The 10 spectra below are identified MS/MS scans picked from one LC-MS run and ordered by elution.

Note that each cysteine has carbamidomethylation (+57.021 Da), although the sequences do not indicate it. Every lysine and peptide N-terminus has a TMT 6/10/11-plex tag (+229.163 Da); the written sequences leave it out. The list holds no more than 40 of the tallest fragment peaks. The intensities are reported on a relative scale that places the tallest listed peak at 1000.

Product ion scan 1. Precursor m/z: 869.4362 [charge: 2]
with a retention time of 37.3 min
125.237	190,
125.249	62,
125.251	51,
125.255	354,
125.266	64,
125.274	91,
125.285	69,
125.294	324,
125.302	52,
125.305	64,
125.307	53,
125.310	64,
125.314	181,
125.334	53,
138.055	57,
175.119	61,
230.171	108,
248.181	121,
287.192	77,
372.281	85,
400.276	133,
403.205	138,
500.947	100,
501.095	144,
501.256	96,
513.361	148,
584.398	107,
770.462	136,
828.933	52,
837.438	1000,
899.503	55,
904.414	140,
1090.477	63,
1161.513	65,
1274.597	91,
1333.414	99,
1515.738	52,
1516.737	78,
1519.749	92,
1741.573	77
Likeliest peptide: GILAADESTGTM[Oxidation]GNR (high, 99%)
Bond coverage: 7 of 14 | Protein match: Fructose-bisphosphate aldolase (aldob, A0A8C5BGC0)
Marked peaks:
175.119,y(1)
230.171,tag ion
287.192,b(1)
372.281,a(2)
400.276,b(2)
513.361,b(3)
584.398,b(4)
770.462,b(6)
837.438,prec-64(2+)
899.503,b(7)
904.414,y(9)-64
1090.477,y(11)-64
1161.513,y(12)-64
1274.597,y(13)-64

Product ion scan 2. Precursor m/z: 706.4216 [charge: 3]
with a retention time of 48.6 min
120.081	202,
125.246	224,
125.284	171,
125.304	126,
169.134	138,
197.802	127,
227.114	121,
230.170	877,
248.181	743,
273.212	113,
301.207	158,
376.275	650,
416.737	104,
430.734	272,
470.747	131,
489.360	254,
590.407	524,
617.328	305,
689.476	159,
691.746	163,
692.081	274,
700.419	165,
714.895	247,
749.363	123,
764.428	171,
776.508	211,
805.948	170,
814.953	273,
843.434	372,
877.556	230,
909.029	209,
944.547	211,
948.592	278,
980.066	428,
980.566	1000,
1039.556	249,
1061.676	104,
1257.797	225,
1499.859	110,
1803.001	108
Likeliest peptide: ACGVSRPVIATSVTIK (high, 99%)
Bond coverage: 11 of 15 | Protein match: NHP2-like protein 1 (snu13b, A0A8C5FJ16)
Marked peaks:
230.170,tag ion
273.212,a(1)
301.207,b(1)
376.275,y(1)
430.734,b(6)(2+)
470.747,b(7)-17(2+)
489.360,y(2)
590.407,y(3)
617.328,b(4)
689.476,y(4)
700.419,prec-18(3+)
714.895,b(12)(2+)
764.428,b(13)(2+)
776.508,y(5)
805.948,b(14)-18(2+)
814.953,b(14)(2+)
843.434,b(6)-17
877.556,y(6)
909.029,y(15)(2+)
948.592,y(7)
1039.556,b(8)-17
1061.676,y(8)
1257.797,y(10)

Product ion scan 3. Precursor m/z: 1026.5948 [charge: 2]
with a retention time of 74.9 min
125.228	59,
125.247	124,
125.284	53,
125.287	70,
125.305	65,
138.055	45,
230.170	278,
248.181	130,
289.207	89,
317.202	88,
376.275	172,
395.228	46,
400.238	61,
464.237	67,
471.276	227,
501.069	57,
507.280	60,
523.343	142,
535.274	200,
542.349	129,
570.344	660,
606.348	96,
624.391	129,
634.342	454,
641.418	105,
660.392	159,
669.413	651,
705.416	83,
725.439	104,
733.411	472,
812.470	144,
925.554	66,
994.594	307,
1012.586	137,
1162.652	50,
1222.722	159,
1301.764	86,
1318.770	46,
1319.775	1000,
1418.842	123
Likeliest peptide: SM[Oxidation]AVVPPISLSTTFK (high, 99%)
Bond coverage: 13 of 14 | Protein match: Cystathionine gamma-lyase (CTH, A0A8C5CJY6)
Marked peaks:
230.170,tag ion
289.207,a(1)
317.202,b(1)
376.275,y(1)
395.228,int PPIS
400.238,b(2)-64
464.237,b(2)
471.276,b(3)-64
507.280,a(3)
523.343,y(2)
535.274,b(3)
570.344,b(4)-64
606.348,a(4)
624.391,y(3)
634.342,b(4)
660.392,y(10)(2+)
669.413,b(5)-64
705.416,a(5)
725.439,y(4)
733.411,b(5)
812.470,y(5)
925.554,y(6)
994.594,prec-64(2+)
1012.586,y(7)
1222.722,y(9)
1301.764,y(10)-18
1319.775,y(10)
1418.842,y(11)

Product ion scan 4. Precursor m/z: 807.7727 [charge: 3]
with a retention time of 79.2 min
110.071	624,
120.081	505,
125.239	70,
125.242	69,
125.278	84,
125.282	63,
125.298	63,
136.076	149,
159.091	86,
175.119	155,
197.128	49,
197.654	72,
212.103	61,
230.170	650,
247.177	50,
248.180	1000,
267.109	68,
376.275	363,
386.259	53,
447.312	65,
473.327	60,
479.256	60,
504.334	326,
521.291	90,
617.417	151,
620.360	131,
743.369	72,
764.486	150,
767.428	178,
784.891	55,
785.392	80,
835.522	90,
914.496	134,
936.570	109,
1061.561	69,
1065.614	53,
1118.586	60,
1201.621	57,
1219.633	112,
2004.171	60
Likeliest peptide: YQVFFFGTHETAFLGAK (high, 99%)
Bond coverage: 15 of 16 | Protein match: PWWP domain-containing protein (hdgf, A0A8C4ZQ54)
Marked peaks:
110.071,Imm-H
120.081,Imm-F
136.076,Imm-Y
230.170,tag ion
267.109,int HE
376.275,y(1)
447.312,y(2)
504.334,y(3)
521.291,b(2)
617.417,y(4)
620.360,b(3)
743.369,b(10)(2+)
764.486,y(5)
767.428,b(4)
784.891,b(11)-18(2+)
785.392,b(11)-18(2+)+i
835.522,y(6)
914.496,b(5)
936.570,y(7)
1061.561,b(6)
1065.614,y(8)
1118.586,b(7)
1201.621,b(8)-18
1219.633,b(8)

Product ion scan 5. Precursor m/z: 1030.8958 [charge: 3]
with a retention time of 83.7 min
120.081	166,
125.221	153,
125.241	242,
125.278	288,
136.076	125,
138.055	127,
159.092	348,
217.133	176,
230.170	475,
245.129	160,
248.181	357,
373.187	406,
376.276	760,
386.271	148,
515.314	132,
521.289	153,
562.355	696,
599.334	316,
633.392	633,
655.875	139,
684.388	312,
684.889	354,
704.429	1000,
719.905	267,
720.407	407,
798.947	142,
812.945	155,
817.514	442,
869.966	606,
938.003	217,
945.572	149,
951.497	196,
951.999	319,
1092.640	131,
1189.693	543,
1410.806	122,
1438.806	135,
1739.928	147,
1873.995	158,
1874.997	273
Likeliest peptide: REPLGVCVGIGAWNYPFQIAAWK (high, 99%)
Bond coverage: 17 of 22
Marked peaks:
120.081,Imm-F
136.076,Imm-Y
159.092,Imm-W
217.133,int PF-28
230.170,tag ion
245.129,int PF
373.187,int PFQ
376.276,y(1)
386.271,b(1)
515.314,b(2)
521.289,b(7)(2+)
562.355,y(2)
599.334,b(9)(2+)
633.392,y(3)
655.875,b(10)(2+)
684.388,b(11)(2+)
684.889,b(11)(2+)+i
704.429,y(4)
719.905,b(12)(2+)
720.407,b(12)(2+)+i
812.945,b(13)(2+)
817.514,y(5)
869.966,b(14)(2+)
945.572,y(6)
951.497,b(15)(2+)
951.999,b(15)(2+)+i
1092.640,y(7)
1189.693,y(8)
1410.806,a(12)
1438.806,b(12)

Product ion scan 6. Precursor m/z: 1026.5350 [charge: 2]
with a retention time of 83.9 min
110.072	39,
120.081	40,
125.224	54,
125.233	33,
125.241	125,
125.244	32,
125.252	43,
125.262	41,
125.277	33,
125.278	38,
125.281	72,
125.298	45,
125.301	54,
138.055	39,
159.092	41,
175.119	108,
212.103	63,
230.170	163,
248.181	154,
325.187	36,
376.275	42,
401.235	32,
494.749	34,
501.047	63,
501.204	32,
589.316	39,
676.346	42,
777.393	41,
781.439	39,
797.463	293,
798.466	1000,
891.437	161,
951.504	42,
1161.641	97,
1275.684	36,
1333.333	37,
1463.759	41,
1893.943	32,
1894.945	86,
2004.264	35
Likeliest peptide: GNSTSTNPIASIFAWTR (fairly high, 90%)
Bond coverage: 7 of 16 | Protein match: Isocitrate dehydrogenase [NADP] (idh2, A0A8C5FVP6)
Marked peaks:
120.081,Imm-F
159.092,Imm-W
175.119,y(1)
230.170,tag ion
325.187,int NPI
401.235,b(2)
589.316,b(4)
676.346,b(5)
777.393,b(6)
891.437,b(7)
951.504,y(8)
1161.641,y(10)
1275.684,y(11)
1463.759,y(13)

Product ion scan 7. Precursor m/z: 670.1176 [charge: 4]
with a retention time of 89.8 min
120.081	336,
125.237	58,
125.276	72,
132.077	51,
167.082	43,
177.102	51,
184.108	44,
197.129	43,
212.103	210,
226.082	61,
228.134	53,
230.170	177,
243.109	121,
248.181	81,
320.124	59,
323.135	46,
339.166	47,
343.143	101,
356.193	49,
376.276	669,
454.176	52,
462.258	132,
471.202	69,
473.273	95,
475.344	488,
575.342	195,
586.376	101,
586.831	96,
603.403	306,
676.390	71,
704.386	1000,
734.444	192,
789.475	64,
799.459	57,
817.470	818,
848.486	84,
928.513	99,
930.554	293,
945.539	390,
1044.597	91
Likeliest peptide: TMLELLNQLDGFQPNMQVK (high, 99%)
Bond coverage: 12 of 18
Marked peaks:
120.081,Imm-F
184.108,int PN-28
212.103,int PN
228.134,int LN
230.170,tag ion
243.109,int NQ
320.124,int DGF
343.143,int PNM
356.193,int LNQ
376.276,y(1)
462.258,b(2)
471.202,int QPNM
473.273,y(6)(2+)
475.344,y(2)
575.342,b(3)
586.376,y(3)-17
603.403,y(3)
676.390,a(4)
704.386,b(4)
734.444,y(4)
789.475,a(5)
799.459,b(5)-18
817.470,b(5)
848.486,y(5)
928.513,y(6)-17
930.554,b(6)
945.539,y(6)
1044.597,b(7)

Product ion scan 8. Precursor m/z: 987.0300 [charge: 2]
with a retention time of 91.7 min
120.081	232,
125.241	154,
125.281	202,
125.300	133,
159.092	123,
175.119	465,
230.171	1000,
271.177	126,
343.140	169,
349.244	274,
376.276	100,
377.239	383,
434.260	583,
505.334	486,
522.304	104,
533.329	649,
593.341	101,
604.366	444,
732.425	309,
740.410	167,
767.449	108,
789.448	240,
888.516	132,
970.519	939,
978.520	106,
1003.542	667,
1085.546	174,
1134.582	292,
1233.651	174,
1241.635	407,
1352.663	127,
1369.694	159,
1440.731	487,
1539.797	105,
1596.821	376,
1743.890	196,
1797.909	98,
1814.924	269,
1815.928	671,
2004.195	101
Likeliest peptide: FGVAQGVDMVFASFIR (high, 99%)
Bond coverage: 13 of 15 | Protein match: Pyruvate kinase (pklr, A0A8C4ZWN1)
Marked peaks:
120.081,Imm-F
175.119,y(1)
230.171,tag ion
271.177,y(2)-17
349.244,a(1)
377.239,b(1)
434.260,b(2)
505.334,a(3)
522.304,y(4)
533.329,b(3)
593.341,y(5)
604.366,b(4)
732.425,b(5)
740.410,y(6)
789.448,b(6)
888.516,b(7)
970.519,y(8)
978.520,prec-17(2+)
1003.542,b(8)
1085.546,y(9)
1134.582,b(9)
1233.651,b(10)
1241.635,y(11)
1352.663,y(12)-17
1369.694,y(12)
1440.731,y(13)
1539.797,y(14)
1596.821,y(15)

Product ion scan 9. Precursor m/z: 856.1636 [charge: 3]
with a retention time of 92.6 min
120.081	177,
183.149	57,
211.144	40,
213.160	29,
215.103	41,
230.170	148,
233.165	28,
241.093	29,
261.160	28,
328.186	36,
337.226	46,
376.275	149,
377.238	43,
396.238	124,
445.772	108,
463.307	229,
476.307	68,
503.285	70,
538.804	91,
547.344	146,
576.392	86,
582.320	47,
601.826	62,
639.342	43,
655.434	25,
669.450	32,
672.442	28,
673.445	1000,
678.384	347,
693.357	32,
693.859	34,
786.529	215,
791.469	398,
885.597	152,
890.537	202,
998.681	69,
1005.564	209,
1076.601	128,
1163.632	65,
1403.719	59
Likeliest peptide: FVAMIVDASGGGSFIVLPLSK (high, 99%)
Bond coverage: 16 of 20
Marked peaks:
120.081,Imm-F
183.149,int LP-28
211.144,int LP
213.160,int IV
215.103,int VD
230.170,tag ion
233.165,int FI-28
261.160,int FI
328.186,int IVD
337.226,y(4)(2+)
376.275,y(1)
377.238,b(1)
463.307,y(2)
476.307,b(2)
547.344,b(3)
576.392,y(3)
655.434,y(4)-18
673.445,y(4)
678.384,b(4)
786.529,y(5)
791.469,b(5)
885.597,y(6)
890.537,b(6)
998.681,y(7)
1005.564,b(7)
1076.601,b(8)
1163.632,b(9)
1403.719,b(13)-18

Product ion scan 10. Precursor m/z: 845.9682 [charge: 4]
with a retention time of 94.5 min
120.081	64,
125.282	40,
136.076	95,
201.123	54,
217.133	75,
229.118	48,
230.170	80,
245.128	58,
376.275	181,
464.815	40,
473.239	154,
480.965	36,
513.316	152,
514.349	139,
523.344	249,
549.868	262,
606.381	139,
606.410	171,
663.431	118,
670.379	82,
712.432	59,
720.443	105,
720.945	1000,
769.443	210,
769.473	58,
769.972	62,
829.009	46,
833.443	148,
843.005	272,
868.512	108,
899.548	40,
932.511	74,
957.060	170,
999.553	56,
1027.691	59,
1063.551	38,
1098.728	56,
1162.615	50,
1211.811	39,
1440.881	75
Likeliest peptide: KVEIVAINDPFIDLEYMVYM[Oxidation]FK (high, 99%)
Bond coverage: 16 of 21 | Protein match: Glyceraldehyde-3-phosphate dehydrogenase (gapdh, A0A8C4ZDS6)
Marked peaks:
120.081,Imm-F
136.076,Imm-Y
201.123,int VE-28
217.133,int PF-28
229.118,int VE
230.170,tag ion
245.128,int PF
376.275,y(1)
464.815,b(4)(2+)
473.239,int DPFI
514.349,b(5)(2+)
523.344,y(2)
549.868,b(6)(2+)
606.381,y(3)-64
606.410,b(7)(2+)
663.431,b(8)(2+)
670.379,y(3)
712.432,b(9)-17(2+)
720.945,b(9)(2+)
769.443,y(4)-64
769.473,b(10)(2+)
769.972,b(10)(2+)+i
833.443,y(4)
843.005,b(11)(2+)
868.512,y(5)-64
899.548,b(12)(2+)
932.511,y(5)
957.060,b(13)(2+)
999.553,y(6)-64
1027.691,b(5)
1063.551,y(6)
1098.728,b(6)
1162.615,y(7)-64
1211.811,b(7)
1440.881,b(9)

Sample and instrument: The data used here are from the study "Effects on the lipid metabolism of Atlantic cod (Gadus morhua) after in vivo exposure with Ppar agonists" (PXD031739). The sample was obtained from Gadus morhua. Conditions of this sample: material: liver. The digestion used trypsin. Spectra were recorded on Q Exactive using HCD fragmentation.